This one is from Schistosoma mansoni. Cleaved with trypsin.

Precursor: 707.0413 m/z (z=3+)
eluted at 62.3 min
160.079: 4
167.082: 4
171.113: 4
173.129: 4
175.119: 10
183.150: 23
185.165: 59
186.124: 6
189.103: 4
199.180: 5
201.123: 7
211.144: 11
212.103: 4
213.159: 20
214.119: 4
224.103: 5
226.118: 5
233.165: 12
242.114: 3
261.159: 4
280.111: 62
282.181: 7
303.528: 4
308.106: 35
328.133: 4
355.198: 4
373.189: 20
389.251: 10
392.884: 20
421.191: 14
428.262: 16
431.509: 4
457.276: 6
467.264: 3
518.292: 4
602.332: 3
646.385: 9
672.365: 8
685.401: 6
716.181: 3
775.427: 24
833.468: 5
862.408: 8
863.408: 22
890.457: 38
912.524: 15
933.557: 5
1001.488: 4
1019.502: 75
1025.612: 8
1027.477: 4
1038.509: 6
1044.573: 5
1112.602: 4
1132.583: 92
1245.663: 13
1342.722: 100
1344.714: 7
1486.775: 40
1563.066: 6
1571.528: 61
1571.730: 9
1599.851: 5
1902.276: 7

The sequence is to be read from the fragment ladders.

Precursor m/z 707.0413 at 3+ works out to 2118.102 Da neutral mass.

From a start of water plus a proton (19.018), the y ions read from the C-terminal end:
y1 175.119: +156.101 = R
y3 389.251: +214.132 = tentatively L/I + T, order unknown
y4 518.292: +129.041 = E
y5 646.385: +128.093 = K
y6 775.427: +129.042 = E
y7 890.457: +115.030 = D
y8 1019.502: +129.045 = E
y9 1132.583: +113.081 = L/I
y10 1245.663: +113.080 = L/I
y11 1342.722: +97.059 = P
y13 1486.775: +144.053 = tentatively G + S, order unknown
y14 1599.851: +113.076 = L/I
What is left from the last y ion to MH+: 519.26 = a stretch that the mass alone does not identify

b series from the N-terminal end, starting value H+ (1.007):
b2 213.159: +212.152 = tentatively L/I + V, order unknown
b3 373.189: +160.030 = C(+57.02)

b 373.189 plus y 1599.851 differs from the neutral mass plus two protons by 147.08 = F

These steps get as far as [212.152 Da]C[Carbamidomethyl]FL[144.053 Da]PLLEDEKE[214.132 Da]R, leaving the gaps open. I and L are not distinguished.

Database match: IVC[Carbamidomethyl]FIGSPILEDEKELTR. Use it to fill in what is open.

IV accounts for the 212.152 gap (calc. 212.152).
GS accounts for the 144.053 gap (calc. 144.053).
LT accounts for the 214.132 gap (calc. 214.132).
Whole peptide: calculated 2118.103 Da, measured 2118.102.

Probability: 99%
What each peak is:
175.119 → y1
389.251 → y3
518.292 → y4
646.385 → y5
775.427 → y6
890.457 → y7
1019.502 → y8
1132.583 → y9
1245.663 → y10
1342.722 → y11
1486.775 → y13
1599.851 → y14
213.159 → b2
373.189 → b3
186.124 → y3-H2O^2
1001.488 → y8-H2O
185.165 → a2
171.113 → internal-IG
183.150 → internal-PI-CO
211.144 → internal-PI
224.103 → internal-GSP-H2O
233.165 → internal-FI-CO
242.114 → internal-GSP
261.159 → internal-FI
280.111 → internal-C[Carbamidomethyl]F-CO
308.106 → internal-C[Carbamidomethyl]F
355.198 → internal-IGSP
421.191 → internal-C[Carbamidomethyl]FI
Looks chimeric with: MTDKPLRIPLQDVYKIGGIGTVPVGR, 4+, precursor 706.65. Ions: y4 428.262, y7 685.401, y10 912.524, y11 1025.612